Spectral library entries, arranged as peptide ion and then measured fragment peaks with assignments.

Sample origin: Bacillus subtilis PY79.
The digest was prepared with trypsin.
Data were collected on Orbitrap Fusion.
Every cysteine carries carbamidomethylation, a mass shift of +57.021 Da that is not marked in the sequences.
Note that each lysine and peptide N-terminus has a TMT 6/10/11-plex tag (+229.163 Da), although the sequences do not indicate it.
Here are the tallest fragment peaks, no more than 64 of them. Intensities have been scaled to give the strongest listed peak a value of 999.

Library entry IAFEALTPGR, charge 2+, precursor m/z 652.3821
mz[110.072]=60
mz[120.081]=81 [Imm-F]
mz[136.076]=18
mz[155.082]=28
mz[158.093]=32 [y1-NH3]
mz[175.119]=111 [y1]
mz[176.160]=54
mz[188.160]=55
mz[215.114]=30 [y2-NH3]
mz[219.113]=24
mz[221.104]=18
mz[230.171]=485 [whole tag]
mz[248.181]=219
mz[249.099]=29
mz[259.266]=999
mz[269.162]=36
mz[288.204]=31
mz[312.168]=170 [y3-NH3]
mz[315.260]=149 [a1]
mz[329.194]=117 [y3]
mz[331.219]=27
mz[343.209]=43
mz[343.255]=156 [b1]
mz[348.156]=58 [int. AFE]
mz[376.277]=66
mz[386.215]=18
mz[413.216]=30 [y4-NH3]
mz[414.293]=134 [b2]
mz[419.194]=45 [int. AFEA]
mz[430.242]=31 [y4]
mz[444.303]=49
mz[514.659]=32
mz[532.278]=22
mz[533.367]=17 [a3]
mz[539.279]=30
mz[543.326]=18 [y5]
mz[561.361]=82 [b3]
mz[570.337]=25
mz[614.364]=127 [y6]
mz[630.371]=62
mz[662.410]=38 [a4]
mz[690.404]=254 [b4]
mz[712.379]=20
mz[733.447]=33 [a5]
mz[743.408]=39 [y7]
mz[761.441]=323 [b5]
mz[766.467]=26
mz[846.532]=22 [a6]
mz[874.526]=128 [b6]
mz[890.475]=82 [y8]
mz[917.487]=40
mz[931.553]=25
mz[957.562]=23 [b7-H2O]
mz[961.512]=253 [y9]
mz[975.573]=70 [b7]
mz[1074.596]=86
mz[1101.603]=110
mz[1127.623]=22
mz[1128.610]=81
mz[1145.628]=559
mz[1285.748]=28
mz[1303.760]=569 [prec]
mz[1383.828]=27
mz[1796.974]=48
Certainty: near certain, 99%

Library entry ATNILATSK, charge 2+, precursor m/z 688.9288
mz[110.071]=18
mz[176.160]=41
mz[186.088]=46
mz[188.160]=41
mz[214.083]=44
mz[216.098]=18
mz[229.094]=70
mz[230.171]=390 [whole tag]
mz[235.119]=15
mz[248.181]=88
mz[256.130]=13
mz[259.265]=999
mz[273.213]=58 [a1]
mz[301.208]=90 [b1]
mz[313.151]=35
mz[313.244]=13
mz[328.162]=41
mz[329.183]=13 [int. TNI]
mz[374.261]=26 [a2]
mz[376.277]=121 [y1]
mz[377.240]=26
mz[386.262]=13
mz[402.256]=55 [b2]
mz[429.304]=20
mz[445.298]=25 [y2-H2O]
mz[463.309]=93 [y2]
mz[488.305]=38 [y7++]
mz[491.304]=30
mz[496.322]=13
mz[516.300]=187 [b3]
mz[517.287]=16
mz[519.324]=15
mz[542.387]=29
mz[564.357]=92 [y3]
mz[601.389]=114 [a4]
mz[628.365]=35
mz[629.383]=166 [b4]
mz[635.395]=140 [y4]
mz[661.390]=15
mz[680.419]=18 [prec-NH3++]
mz[697.423]=25
mz[714.474]=21 [a5]
mz[725.419]=41
mz[742.468]=162 [b5]
mz[748.479]=140 [y5]
mz[813.506]=107 [b6]
mz[828.575]=28
mz[861.563]=42 [y6]
mz[870.540]=21
mz[896.542]=13 [b7-H2O]
mz[914.554]=45 [b7]
mz[963.636]=18
mz[975.606]=38 [y7]
mz[983.577]=13 [b8-H2O]
mz[1076.653]=49 [y8]
mz[1147.690]=27
mz[1174.700]=16
mz[1200.717]=16
mz[1201.710]=61
mz[1218.723]=254
mz[1238.712]=35
mz[1332.832]=31
mz[1358.828]=50
mz[1395.840]=106
Certainty: near certain, 99%

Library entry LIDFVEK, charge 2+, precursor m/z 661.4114
mz[110.071]=101
mz[120.081]=49 [Imm-F]
mz[136.076]=29
mz[175.119]=28
mz[176.160]=50
mz[178.234]=14
mz[188.160]=40
mz[229.168]=10
mz[230.171]=403 [whole tag]
mz[248.181]=106
mz[259.274]=999
mz[315.260]=102 [a1]
mz[343.255]=145 [b1]
mz[345.198]=14
mz[376.277]=188 [y1]
mz[423.200]=14
mz[428.345]=16 [a2]
mz[437.289]=10
mz[447.314]=20
mz[456.340]=58 [b2]
mz[473.330]=17
mz[475.346]=12
mz[487.309]=11 [y2-H2O]
mz[489.361]=20
mz[505.320]=78 [y2]
mz[515.306]=13
mz[553.295]=16
mz[560.362]=32
mz[571.367]=210 [b3]
mz[604.389]=47 [y3]
mz[667.382]=15
mz[690.441]=28 [a4]
mz[718.436]=93 [b4]
mz[751.458]=131 [y4]
mz[780.466]=13
mz[789.510]=19 [a5]
mz[799.512]=27
mz[817.505]=63 [b5]
mz[822.428]=16
mz[827.497]=11
mz[866.485]=79 [y5]
mz[932.548]=21
mz[946.547]=47 [b6]
mz[951.529]=13
mz[964.559]=21
mz[979.568]=81 [y6]
mz[985.612]=12
mz[1092.652]=36
mz[1108.659]=13
mz[1146.668]=30
mz[1163.685]=217
mz[1201.722]=15
mz[1270.745]=86
mz[1301.702]=25
mz[1466.866]=10
mz[1824.012]=30
Certainty: near certain, 99%

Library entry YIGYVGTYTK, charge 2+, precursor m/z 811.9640
mz[110.072]=29
mz[136.076]=31 [Imm-Y]
mz[176.160]=47
mz[188.160]=55
mz[230.171]=426 [whole tag]
mz[235.120]=37
mz[248.181]=77
mz[259.267]=999
mz[315.260]=34
mz[334.177]=12 [int. IGY]
mz[343.255]=21
mz[359.214]=13
mz[365.240]=117 [a1]
mz[376.277]=123 [y1]
mz[393.235]=216 [b1]
mz[456.340]=10
mz[477.325]=83 [y2]
mz[506.319]=75 [b2]
mz[563.341]=125 [b3]
mz[588.358]=11
mz[589.360]=17
mz[639.384]=10
mz[640.389]=49 [y3]
mz[662.373]=17
mz[698.410]=102 [a4]
mz[726.405]=137 [b4]
mz[733.536]=10
mz[741.437]=24 [y4]
mz[779.984]=16
mz[780.449]=11 [y5-H2O]
mz[797.476]=19 [a5]
mz[798.458]=110 [y5]
mz[825.471]=46 [b5]
mz[882.495]=43 [b6]
mz[894.460]=12
mz[897.526]=51 [y6]
mz[955.547]=21 [a7]
mz[965.532]=13 [b7-H2O]
mz[983.542]=32 [b7]
mz[1023.499]=14
mz[1060.589]=24 [y7]
mz[1073.577]=12
mz[1099.598]=12 [y8-H2O]
mz[1117.611]=77 [y8]
mz[1146.605]=12 [b8]
mz[1230.693]=30 [y9]
mz[1242.685]=28
mz[1270.674]=36
mz[1355.757]=23
mz[1383.765]=14
mz[1464.791]=82
mz[1492.826]=16
mz[1556.952]=12
mz[1622.924]=98 [prec]
Certainty: near certain, 99%